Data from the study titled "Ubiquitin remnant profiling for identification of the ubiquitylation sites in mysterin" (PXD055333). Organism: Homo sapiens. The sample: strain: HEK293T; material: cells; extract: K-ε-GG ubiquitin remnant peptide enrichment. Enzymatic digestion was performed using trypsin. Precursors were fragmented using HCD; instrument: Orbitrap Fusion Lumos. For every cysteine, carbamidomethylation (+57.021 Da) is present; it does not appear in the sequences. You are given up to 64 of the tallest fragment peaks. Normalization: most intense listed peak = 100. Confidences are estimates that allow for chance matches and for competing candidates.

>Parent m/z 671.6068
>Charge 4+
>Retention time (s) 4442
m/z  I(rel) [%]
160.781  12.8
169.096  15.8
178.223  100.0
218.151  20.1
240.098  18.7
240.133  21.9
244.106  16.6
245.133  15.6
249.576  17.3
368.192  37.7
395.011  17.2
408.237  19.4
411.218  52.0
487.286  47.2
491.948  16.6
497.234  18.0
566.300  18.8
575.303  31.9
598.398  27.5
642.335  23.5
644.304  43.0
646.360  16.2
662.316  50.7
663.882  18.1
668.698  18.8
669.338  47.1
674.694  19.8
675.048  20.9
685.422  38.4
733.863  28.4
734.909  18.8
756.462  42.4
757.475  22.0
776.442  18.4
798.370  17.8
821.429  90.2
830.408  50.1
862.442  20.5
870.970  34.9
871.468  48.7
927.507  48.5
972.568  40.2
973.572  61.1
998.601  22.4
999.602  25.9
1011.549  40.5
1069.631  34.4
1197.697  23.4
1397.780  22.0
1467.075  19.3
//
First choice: EQGVTFPAIGSQAAEQAK[GG]ASPALVAK (0.99)
Molecular formula: C117H191N33O39 | Precursor mass error: +0.1 ppm | Matched intensity: 44% | Cleavages seen: 13 of 25 | Protein's organism: Homo sapiens | Precursor neutral mass: 2682.398 Da
Peaks accounted for:
m/z 218.151: y2+
m/z 598.398: y6+
m/z 685.422: y7+
m/z 756.462: y8+
m/z 998.601: y9+
m/z 1069.631: y10+
m/z 1197.697: y11+
m/z 663.882: y12++
m/z 1397.780: y13+
m/z 734.909: y14++
m/z 870.970: y17++
m/z 927.507: y18++
m/z 1011.549: y20++
m/z 674.694: y20+++
m/z 662.316: b6+
m/z 830.408: b8+
m/z 862.442: y17-NH3++
m/z 240.098: b2-H2O+
m/z 497.234: b5-H2O+
m/z 644.304: b6-H2O+
m/z 871.468: y17++ 13C
m/z 999.602: y9+ 13C